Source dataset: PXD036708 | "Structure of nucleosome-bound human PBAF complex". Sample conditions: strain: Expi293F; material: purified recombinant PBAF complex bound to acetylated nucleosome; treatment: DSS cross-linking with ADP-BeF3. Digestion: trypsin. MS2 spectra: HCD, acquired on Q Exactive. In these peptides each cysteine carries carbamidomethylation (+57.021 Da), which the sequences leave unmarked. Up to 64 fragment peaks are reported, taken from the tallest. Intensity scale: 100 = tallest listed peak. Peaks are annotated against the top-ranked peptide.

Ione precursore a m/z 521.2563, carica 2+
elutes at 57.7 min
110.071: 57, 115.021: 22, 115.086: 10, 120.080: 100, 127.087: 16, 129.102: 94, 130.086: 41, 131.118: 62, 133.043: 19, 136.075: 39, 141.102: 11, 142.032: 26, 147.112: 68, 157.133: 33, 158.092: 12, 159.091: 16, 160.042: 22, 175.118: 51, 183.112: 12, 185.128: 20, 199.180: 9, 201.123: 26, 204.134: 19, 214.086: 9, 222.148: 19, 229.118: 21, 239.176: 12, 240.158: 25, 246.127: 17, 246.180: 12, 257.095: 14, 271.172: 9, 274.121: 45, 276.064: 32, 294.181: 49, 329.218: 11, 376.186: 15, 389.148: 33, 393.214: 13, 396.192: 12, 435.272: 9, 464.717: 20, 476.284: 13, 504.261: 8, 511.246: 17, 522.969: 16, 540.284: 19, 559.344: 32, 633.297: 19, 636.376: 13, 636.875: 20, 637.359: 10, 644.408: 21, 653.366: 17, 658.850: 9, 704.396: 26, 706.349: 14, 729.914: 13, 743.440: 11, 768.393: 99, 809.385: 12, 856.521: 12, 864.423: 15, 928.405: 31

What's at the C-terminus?
Lysine, written K.

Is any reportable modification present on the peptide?
Yes. Modification list: oxidation on M6.

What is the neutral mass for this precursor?
A neutral mass of 1040.498 Da follows from (m/z − 1.00728) × 2.

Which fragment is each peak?
y1 +K at 147.112, y2 +V at 246.180, y3 +M(ox) at 393.214, y4 +F at 540.284, y5 +L at 653.366, y6 +D at 768.393, y7^2 +C at 464.717, b2 +LC at 274.121, b3 +D at 389.148, y1-H2O at 129.102, y1-NH3 at 130.086, y3-CH4SO at 329.218, y3-NH3 at 376.186, y4-CH4SO at 476.284, y6-CH4SO at 704.396, y7-CH4SO at 864.423, a2 at 246.127, imm. F at 120.080, imm. C(cam) at 133.043

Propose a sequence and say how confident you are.
LCDLFM(ox)VK
Probability: 0.99

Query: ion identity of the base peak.
The peak at m/z 120.080 comes from imm. F, that is, the immonium ion of phenylalanine.

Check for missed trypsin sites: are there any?
No, none.